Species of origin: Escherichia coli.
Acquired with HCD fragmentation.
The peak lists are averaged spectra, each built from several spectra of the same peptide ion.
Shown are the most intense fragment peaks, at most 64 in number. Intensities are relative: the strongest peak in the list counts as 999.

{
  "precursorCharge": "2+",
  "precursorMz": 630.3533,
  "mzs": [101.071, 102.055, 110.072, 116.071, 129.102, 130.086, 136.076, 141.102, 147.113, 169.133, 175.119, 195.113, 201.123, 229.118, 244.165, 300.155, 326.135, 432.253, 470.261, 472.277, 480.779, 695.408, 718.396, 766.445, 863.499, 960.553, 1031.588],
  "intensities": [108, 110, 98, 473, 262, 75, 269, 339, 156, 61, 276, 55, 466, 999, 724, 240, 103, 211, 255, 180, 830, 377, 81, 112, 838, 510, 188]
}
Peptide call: VEAPPAPKPEPK
How sure: 99%
Next best: none found
Theoretical neutral mass: 1258.6921 Da
Backbone bonds with an ion: 8 of 11
Source protein: Cell division protein DedD (dedD, P09549)
Organism: Escherichia coli
Fragment ions:
102.06  imm(E)
129.10  y1-H2O
130.09  y1-NH3
147.11  y1
195.11  int. PP
201.12  a2
229.12  b2
244.17  y2
300.16  b3
432.25  y8++
470.26  y4
480.78  y9++
695.41  y6
766.45  y7
863.50  y8
960.55  y9
1031.59  y10